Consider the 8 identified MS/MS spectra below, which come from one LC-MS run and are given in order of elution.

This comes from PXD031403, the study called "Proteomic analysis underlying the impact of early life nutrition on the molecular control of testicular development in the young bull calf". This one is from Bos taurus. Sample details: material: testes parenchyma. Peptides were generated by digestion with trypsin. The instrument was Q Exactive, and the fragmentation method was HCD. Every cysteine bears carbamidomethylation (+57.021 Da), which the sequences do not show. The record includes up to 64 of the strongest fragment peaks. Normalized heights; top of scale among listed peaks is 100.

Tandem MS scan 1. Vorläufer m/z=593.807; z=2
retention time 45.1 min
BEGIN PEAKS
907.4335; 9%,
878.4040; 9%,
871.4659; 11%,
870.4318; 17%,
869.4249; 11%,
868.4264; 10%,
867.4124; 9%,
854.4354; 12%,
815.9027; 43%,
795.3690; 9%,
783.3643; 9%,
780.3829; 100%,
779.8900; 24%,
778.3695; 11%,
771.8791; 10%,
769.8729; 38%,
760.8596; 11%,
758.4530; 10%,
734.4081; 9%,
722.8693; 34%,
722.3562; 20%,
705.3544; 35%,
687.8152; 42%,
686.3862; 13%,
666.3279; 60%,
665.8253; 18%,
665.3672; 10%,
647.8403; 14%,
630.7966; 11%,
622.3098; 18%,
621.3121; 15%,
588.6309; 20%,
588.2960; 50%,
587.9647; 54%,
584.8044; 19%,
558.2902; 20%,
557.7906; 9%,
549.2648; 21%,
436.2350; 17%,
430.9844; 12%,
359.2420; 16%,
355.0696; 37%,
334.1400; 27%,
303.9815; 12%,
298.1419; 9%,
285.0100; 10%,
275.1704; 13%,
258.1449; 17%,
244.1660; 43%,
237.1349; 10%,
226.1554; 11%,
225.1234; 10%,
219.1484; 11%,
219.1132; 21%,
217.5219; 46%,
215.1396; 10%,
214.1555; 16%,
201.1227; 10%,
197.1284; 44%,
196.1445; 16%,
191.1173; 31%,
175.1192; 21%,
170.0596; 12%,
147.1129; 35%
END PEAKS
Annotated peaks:
y1+ +K	147.1129
y2+ +P	244.1660
y6+	734.4081
y7+ +H	871.4659
y7++	436.2350
y2-H2O+	226.1554
y7-NH3+	854.4354
b3-H2O+	298.1419
b7-H2O+	778.3695
p-H2O++	584.8044
First choice: ESVHLETFPK
Estimated probability: 90%
Chemical formula: C54H83N13O17 | Share of listed intensity explained: 13% | Residues whose order the peaks leave open: E1-V3, L5-F8

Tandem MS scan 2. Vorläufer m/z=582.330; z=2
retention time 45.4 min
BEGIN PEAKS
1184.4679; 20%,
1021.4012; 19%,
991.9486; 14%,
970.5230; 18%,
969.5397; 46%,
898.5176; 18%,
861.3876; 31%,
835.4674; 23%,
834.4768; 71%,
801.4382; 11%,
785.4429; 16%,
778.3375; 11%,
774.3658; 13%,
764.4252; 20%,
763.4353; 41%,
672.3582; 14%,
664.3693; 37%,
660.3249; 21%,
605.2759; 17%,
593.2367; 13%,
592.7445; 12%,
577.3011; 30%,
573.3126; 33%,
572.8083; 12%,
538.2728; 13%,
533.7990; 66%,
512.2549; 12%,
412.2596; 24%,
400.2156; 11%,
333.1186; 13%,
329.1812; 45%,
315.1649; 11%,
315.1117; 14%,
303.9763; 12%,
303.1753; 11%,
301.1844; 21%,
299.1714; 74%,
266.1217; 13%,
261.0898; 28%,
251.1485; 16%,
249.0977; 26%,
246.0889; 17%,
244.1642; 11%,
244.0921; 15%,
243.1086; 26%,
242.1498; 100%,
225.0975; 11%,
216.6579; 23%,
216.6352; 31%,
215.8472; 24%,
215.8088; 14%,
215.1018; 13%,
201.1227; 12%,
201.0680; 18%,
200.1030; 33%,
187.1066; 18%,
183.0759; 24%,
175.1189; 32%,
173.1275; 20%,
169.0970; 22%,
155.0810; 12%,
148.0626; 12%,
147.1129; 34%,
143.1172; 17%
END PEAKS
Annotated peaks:
y1+ +R	175.1189
y6+	672.3582
y7+ +L	785.4429
y8+ +L	898.5176
b2+ +QH	266.1217
b6+	664.3693
b2-NH3+	249.0977
p-H2O++	573.3126
First choice: QHLLATDIPR
Estimated probability: 90%
Chemical formula: C51H86N16O15 | Share of listed intensity explained: 13% | Residues whose order the peaks leave open: Q1-H2, A5-T6, D7-P9

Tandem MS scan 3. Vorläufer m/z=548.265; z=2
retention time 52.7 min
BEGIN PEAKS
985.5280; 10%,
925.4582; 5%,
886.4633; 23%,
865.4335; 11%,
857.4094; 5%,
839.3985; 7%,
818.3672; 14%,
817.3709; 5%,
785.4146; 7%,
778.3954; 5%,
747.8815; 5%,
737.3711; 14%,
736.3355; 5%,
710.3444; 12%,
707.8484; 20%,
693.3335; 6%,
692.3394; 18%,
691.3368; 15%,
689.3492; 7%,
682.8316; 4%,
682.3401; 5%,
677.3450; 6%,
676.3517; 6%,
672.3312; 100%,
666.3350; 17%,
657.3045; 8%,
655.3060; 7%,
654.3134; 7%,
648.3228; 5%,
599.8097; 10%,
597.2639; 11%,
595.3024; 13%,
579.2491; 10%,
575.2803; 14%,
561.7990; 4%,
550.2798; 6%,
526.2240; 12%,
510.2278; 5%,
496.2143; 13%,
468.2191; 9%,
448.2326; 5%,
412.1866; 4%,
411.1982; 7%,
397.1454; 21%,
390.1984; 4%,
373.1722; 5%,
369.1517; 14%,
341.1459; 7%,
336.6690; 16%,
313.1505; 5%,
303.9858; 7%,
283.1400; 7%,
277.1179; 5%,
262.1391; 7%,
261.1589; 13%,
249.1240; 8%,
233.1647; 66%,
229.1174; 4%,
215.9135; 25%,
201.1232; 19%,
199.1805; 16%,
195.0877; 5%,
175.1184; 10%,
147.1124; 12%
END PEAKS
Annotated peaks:
y1+ +R	175.1184
y3+ +LC	448.2326
y4+ +F	595.3024
y5+ +A	666.3350
y6+ +A	737.3711
y8+ +GA	865.4335
b4-H2O+	341.1459
b5-H2O+	412.1866
First choice: ETGAAAFLCR
Estimated probability: 90%
Chemical formula: C46H74N14O15S | Share of listed intensity explained: 11% | Residues whose order the peaks leave open: E1-T2, G3-A4, L8-C9

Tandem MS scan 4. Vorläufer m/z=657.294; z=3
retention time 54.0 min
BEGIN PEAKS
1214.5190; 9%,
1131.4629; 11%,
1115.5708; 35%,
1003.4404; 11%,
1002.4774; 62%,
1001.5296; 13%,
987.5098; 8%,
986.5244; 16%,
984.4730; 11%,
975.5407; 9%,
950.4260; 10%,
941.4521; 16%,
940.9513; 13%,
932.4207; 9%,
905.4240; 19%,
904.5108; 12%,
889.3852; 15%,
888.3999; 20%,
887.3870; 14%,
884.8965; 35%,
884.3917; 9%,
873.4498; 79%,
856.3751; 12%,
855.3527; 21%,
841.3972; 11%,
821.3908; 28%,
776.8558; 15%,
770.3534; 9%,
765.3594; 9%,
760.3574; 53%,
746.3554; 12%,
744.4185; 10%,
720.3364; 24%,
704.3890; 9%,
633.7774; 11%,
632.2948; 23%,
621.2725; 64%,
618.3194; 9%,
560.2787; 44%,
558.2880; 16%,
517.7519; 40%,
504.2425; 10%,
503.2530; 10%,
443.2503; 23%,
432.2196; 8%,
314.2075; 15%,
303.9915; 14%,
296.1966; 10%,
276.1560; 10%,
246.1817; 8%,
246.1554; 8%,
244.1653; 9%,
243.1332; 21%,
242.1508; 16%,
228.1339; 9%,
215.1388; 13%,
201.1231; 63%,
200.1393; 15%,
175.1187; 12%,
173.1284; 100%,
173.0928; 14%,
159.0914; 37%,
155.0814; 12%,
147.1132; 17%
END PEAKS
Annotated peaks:
y1+ +K	147.1132
y2+ +E	276.1560
y5+ +SEE	621.2725
y6+ +V	720.3364
y7+ +T	821.3908
y8+ +E	950.4260
y13++	770.3534
y8-H2O+	932.4207
a2+	173.0928
First choice: EATETHFGFETVSEEEK
Estimated probability: 90%
Chemical formula: C85H124N20O34 | Share of listed intensity explained: 14% | Residues whose order the peaks leave open: E1-E4, T5-F9, S13-E15

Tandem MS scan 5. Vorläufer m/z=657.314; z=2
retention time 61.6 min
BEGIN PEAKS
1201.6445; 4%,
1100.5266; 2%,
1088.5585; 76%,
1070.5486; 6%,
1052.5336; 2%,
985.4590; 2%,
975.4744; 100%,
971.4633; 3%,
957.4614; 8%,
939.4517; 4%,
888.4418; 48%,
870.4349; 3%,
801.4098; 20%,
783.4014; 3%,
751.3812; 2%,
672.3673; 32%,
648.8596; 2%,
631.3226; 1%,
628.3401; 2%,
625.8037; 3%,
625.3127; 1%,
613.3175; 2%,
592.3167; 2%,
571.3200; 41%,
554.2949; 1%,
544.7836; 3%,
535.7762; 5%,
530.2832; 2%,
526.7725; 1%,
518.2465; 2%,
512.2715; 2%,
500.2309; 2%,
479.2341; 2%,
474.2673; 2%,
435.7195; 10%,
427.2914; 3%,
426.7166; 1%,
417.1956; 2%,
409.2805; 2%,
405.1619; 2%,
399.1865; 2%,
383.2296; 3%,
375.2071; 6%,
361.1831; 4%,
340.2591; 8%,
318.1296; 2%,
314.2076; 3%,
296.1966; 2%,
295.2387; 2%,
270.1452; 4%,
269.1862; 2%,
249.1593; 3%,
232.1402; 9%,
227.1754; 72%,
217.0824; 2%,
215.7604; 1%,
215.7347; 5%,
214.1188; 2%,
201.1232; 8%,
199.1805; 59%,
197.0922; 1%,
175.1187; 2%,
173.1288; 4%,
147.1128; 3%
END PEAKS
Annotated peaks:
y1+ +K	147.1128
y6+	751.3812
y8+ +GY	971.4633
b2+ +VN	214.1188
b2-NH3+	197.0922
First choice: VNEGYSWTMVK
Estimated probability: 90%
Chemical formula: C59H88N14O18S | Share of listed intensity explained: 2% | Residues whose order the peaks leave open: V1-N2, G4-Y5, S6-V10
Another precursor seems to contribute: LLLSSETPIEGR (2+), giving y1+ 175.1187, b2+ 227.1754, y2+ 232.1402, b3+ 340.2591, y3+ 361.1831, b4+ 427.2914, y4+ 474.2673, y5+ 571.3200, y6+ 672.3673, y7+ 801.4098, y8+ 888.4418, y9+ 975.4744, y10+ 1088.5585, y11+ 1201.6445

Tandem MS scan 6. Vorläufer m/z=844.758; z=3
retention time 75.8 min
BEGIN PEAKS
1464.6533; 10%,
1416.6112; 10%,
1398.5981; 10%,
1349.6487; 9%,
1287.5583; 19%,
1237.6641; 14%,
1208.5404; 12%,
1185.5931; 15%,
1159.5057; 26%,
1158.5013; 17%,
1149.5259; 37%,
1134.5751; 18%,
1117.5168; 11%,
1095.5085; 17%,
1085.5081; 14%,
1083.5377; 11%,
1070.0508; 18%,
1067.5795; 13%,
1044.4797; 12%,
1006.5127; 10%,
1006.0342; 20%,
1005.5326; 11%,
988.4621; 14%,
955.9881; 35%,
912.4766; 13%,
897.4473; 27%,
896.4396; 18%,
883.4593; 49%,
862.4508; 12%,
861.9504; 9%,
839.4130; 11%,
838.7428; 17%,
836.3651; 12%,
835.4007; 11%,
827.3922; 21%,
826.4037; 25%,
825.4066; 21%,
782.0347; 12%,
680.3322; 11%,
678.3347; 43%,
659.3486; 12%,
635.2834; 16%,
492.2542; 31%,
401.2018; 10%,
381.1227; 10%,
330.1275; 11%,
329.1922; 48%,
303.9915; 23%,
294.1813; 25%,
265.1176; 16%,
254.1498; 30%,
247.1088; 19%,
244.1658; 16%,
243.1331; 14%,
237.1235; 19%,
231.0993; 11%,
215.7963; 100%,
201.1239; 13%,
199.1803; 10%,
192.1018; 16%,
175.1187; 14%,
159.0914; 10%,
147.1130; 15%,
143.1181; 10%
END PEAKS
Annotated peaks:
y1+ +K	147.1130
y10+	1237.6641
y14++	861.9504
y15++ +T	912.4766
y16++ +S	955.9881
y17++ +V	1005.5326
y18++ +E	1070.0508
y19++ +E	1134.5751
b2+ +YT	265.1176
y9-NH3+	1083.5377
b2-H2O+	247.1088
a2+	237.1235
p-H2O+++	838.7428
y14++ iso1	862.4508
y17++ iso1	1006.0342
First choice: YTEEVSTMQLIHQNIYGHLQK
Estimated probability: 90%
Chemical formula: C112H174N30O35S | Share of listed intensity explained: 21% | Residues whose order the peaks leave open: Y1-T2, M8-I11, H12-Q20

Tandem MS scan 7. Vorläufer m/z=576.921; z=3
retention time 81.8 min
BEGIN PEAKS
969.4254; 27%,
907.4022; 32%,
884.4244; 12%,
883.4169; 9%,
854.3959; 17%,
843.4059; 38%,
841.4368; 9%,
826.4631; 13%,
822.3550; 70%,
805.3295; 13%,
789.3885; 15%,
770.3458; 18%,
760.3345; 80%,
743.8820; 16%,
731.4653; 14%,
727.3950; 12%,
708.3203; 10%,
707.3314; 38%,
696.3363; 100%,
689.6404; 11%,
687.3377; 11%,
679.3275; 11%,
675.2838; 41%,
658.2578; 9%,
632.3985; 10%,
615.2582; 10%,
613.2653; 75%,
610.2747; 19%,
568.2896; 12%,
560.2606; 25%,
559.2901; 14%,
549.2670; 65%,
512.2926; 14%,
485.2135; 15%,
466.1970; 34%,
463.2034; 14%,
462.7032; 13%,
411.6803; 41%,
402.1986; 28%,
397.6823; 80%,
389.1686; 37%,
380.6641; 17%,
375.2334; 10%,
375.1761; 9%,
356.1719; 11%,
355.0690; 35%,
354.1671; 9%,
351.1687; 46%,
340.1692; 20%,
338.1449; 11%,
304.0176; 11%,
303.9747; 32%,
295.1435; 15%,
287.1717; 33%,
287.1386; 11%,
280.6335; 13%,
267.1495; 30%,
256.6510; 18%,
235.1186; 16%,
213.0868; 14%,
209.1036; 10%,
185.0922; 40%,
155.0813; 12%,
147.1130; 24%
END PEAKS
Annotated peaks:
y1+ +K	147.1130
y3+ +GM[+15.9949]	351.1687
y4+ +D	466.1970
y5+ +F	613.2653
y6+ +F	760.3345
y7+ +F	907.4022
b2+ +DP	213.0868
b6+	675.2838
b6++	338.1449
b7+ +F	822.3550
b7++	411.6803
b8+ +F	969.4254
b8++	485.2135
y3-CH4SO+	287.1717
y4-CH4SO+	402.1986
y5-CH4SO+	549.2670
y6-CH4SO+	696.3363
y7-CH4SO+	843.4059
b6-NH3+	658.2578
b7-NH3+	805.3295
a2+	185.0922
internal PHNN	463.2034
internal PPHNN	560.2606
internal PHNNF	610.2747
internal PPHNNF	707.3314
First choice: DPPHNNFFFFDGM[+15.9949]K
Estimated probability: 99%
Chemical formula: C81H105N19O22S | Share of listed intensity explained: 59% | Residues whose order the peaks leave open: D1-P2, P3-N6, G12-M13

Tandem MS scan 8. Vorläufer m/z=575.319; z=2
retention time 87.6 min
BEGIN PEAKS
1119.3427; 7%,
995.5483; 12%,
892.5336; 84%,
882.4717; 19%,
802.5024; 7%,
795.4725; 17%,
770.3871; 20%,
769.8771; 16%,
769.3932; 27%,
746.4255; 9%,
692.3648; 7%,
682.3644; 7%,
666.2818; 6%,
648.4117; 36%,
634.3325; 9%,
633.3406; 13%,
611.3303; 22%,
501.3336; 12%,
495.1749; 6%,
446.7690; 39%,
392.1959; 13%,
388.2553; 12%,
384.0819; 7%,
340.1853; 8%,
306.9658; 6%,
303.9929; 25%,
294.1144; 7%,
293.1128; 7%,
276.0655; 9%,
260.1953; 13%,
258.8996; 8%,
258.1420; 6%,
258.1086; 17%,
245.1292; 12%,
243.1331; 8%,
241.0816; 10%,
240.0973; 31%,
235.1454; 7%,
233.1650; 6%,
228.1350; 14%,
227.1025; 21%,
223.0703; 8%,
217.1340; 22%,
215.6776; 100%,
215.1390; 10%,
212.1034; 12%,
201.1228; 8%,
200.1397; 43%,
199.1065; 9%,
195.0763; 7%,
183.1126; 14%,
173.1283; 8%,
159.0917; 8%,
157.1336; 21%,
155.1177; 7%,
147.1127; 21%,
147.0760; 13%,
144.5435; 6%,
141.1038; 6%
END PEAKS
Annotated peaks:
y1+ +K	147.1127
y2+ +L	260.1953
y3+ +Q	388.2553
y4+ +L	501.3336
y5+ +F	648.4117
y6+ +F	795.4725
y7+ +P	892.5336
y7++	446.7690
b2+ +EQ	258.1086
b2-H2O+	240.0973
b2-NH3+	241.0816
internal PFF	392.1959
internal PFFLQ	633.3406
internal PFFLQL	746.4255
First choice: EQPFFLQLK
Estimated probability: 99%
Chemical formula: C56H84N12O14 | Share of listed intensity explained: 34% | Residues whose order the peaks leave open: E1-Q2